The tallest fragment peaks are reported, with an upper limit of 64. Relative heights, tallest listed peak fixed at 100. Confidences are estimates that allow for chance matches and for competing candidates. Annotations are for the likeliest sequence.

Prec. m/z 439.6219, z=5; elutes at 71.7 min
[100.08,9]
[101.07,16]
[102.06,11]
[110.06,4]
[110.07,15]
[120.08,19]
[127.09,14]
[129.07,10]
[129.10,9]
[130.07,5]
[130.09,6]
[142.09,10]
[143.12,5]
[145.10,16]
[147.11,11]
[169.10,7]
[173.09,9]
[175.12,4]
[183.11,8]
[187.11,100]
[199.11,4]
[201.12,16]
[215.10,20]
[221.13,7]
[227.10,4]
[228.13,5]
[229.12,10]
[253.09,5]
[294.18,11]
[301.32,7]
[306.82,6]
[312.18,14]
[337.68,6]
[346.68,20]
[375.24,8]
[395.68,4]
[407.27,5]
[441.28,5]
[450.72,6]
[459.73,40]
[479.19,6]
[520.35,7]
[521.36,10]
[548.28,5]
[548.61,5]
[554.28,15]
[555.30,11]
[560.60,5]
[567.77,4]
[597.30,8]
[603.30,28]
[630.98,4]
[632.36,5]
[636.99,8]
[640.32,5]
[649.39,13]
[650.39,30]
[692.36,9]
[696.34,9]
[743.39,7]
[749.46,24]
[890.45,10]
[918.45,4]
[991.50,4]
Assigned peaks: 147.11 is y1, 555.30 is y4, 692.36 is y5, 346.68 is y5^2, 918.45 is y7, 459.73 is y7^2, 306.82 is y7^3, 567.77 is y9^2, 554.28 is y13^3, 603.30 is y14^3, 636.99 is y15^3, 215.10 is b2, 129.10 is y1-H2O, 130.09 is y1-NH3, 337.68 is y5-H2O^2, 450.72 is y7-H2O^2, 187.11 is a2, 145.10 is internal AT-CO, 173.09 is internal AT, 199.11 is internal EP-CO, 227.10 is internal EP, 253.09 is internal HD, 479.19 is internal PEHD, 102.06 is imm E, 110.07 is imm H, 120.08 is imm F
Interpretation: DVATFLRWASEPEHDHRK
Confidence: 99%
Could also be: nothing close
Modifications: none | Formula: C97H144N30O29 | Calculated mass: 2193.0715 Da | Precursor mass error: +0.7 ppm | Explained intensity: 54% | Bonds covered: 9 of 17 | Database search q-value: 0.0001 | Protein: Cytochrome c1, heme protein, mitochondrial (Cyc1, Q9D0M3) | Residues: 269-286 | Protein's organism: Mus musculus | Stretches of unproven order: D1-V2, L6-A9, S10-E11, P12-E13, D15-R17

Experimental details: Biological source: Mus musculus. The digesting enzyme was trypsin. The instrument was Q Exactive HF, and the fragmentation method was HCD.